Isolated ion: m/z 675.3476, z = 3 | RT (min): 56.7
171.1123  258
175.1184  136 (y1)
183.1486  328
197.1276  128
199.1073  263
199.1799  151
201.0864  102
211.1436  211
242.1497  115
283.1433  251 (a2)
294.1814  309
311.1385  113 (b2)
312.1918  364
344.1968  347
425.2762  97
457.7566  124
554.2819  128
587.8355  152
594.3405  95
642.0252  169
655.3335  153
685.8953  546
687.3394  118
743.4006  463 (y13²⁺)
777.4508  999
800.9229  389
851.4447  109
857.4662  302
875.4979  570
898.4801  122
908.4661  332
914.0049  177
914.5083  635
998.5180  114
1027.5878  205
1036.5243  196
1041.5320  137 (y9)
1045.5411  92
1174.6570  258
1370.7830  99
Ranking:
- FYEVPPHLFAVADTVYR 45%

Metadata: The sample comes from Homo sapiens. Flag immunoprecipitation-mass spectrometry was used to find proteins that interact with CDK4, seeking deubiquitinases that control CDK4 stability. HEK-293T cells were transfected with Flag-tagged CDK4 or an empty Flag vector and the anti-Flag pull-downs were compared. Sample details: strain: HEK-293T; material: cells; genotype: Flag empty vector; treatment: anti-Flag immunoprecipitation; time: 48 h after transfection; extract: Flag M2-agarose pull-down, SDS-PAGE. The sample was digested using trypsin. Instrument = Orbitrap Fusion Lumos; fragmentation = HCD.